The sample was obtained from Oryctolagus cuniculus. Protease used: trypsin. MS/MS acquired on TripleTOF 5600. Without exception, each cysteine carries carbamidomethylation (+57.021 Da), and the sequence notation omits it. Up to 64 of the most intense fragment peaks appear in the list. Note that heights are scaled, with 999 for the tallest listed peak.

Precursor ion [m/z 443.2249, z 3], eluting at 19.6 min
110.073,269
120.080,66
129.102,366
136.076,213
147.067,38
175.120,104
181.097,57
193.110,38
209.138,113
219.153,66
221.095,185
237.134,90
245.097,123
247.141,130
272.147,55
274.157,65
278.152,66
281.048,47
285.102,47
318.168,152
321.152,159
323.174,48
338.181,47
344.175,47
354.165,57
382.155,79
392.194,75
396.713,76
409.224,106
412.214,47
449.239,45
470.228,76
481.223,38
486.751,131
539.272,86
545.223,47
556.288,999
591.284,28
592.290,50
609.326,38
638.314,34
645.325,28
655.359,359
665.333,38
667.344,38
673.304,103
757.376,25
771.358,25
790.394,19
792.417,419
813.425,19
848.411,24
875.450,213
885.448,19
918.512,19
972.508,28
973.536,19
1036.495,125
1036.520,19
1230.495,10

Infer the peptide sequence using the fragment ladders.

The neutral mass calculated from the precursor m/z 443.2249 and charge 3+ is 1326.653 Da.

y series from the C-terminal end, starting value H2O + H+ (19.018):
y1 175.120: +156.102 = R
y2 338.181: +163.061 = Y
y3 409.224: +71.043 = A
y4 556.288: +147.064 = F
y5 655.359: +99.071 = V
y6 792.417: +137.058 = H
y8 1036.495: +244.078 = maybe D + E, or M(+15.99) + P; order not shown
From the final y ion to the whole peptide (MH+): 291.17 = maybe K + Y; order not shown

Result: [gap 291.17][gap 244.078]HVFAYR, incomplete where a mass is shown.

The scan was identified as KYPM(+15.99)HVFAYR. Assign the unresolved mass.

- KY: calculated 291.158, observed 291.17
- PM(+15.99): calculated 244.088, observed 244.078
The whole peptide comes to 1326.654 Da, against 1326.653 measured.

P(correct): 99%
Ion assignments: 556.288 is y4+, 792.417 is y6+, 655.359 is y5+, 110.073 is Imm-H, 875.450 is y7-CH4SO+, 136.076 is Imm-Y, 321.152 is y2-NH3+, 1036.495 is y8+, 245.097 is internal PM(+15.99), 209.138 is internal HV-CO, 409.224 is y3+, 175.120 is y1+, 673.304 is b5+, 237.134 is internal HV, 539.272 is y4-NH3+, 382.155 is internal PM(+15.99)H, 470.228 is y7++, 396.713 is y6++, 392.194 is y3-NH3+, 120.080 is Imm-F, 274.157 is b2-H2O+, 285.102 is internal M(+15.99)H, 338.181 is y2+, 481.223 is internal PM(+15.99)HV, 972.508 is y8-CH4SO+